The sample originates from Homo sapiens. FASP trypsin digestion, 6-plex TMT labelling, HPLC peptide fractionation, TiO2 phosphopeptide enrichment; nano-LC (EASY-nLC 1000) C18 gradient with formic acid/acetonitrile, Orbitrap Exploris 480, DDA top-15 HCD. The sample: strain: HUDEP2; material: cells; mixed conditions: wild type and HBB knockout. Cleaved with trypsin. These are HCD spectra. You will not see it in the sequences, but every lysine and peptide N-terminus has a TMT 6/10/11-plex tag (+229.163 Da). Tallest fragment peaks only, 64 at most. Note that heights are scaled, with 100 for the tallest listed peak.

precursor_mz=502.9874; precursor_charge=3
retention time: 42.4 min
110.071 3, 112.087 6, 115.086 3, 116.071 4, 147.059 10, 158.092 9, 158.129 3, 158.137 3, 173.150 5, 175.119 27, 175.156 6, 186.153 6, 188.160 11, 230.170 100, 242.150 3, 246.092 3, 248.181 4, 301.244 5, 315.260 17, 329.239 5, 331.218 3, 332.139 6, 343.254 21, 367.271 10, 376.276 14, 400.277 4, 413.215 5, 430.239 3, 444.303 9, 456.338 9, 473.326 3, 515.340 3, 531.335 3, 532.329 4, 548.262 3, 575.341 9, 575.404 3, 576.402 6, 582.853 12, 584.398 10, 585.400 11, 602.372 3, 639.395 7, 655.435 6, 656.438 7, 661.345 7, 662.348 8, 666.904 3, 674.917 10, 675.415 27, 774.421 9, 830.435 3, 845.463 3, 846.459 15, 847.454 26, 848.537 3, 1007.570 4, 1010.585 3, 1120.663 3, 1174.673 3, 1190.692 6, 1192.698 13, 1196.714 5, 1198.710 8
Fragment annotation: [(230.17, "whole tag"), (315.26, "a1"), (343.25, "b1"), (367.27, "y2^2"), (376.28, "y1"), (444.30, "b2"), (515.34, "b3"), (532.33, "y6^2"), (582.85, "y7^2"), (602.37, "b4"), (774.42, "b6")]
Top candidate: LTASGDKK - 0.99
Share of listed intensity explained: 36% | Backbone bonds with an ion: 6 of 7 | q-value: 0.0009 | Protein's organism: Homo sapiens | Measured neutral mass: 1505.940 Da | Residues whose order the peaks leave open: G5-D6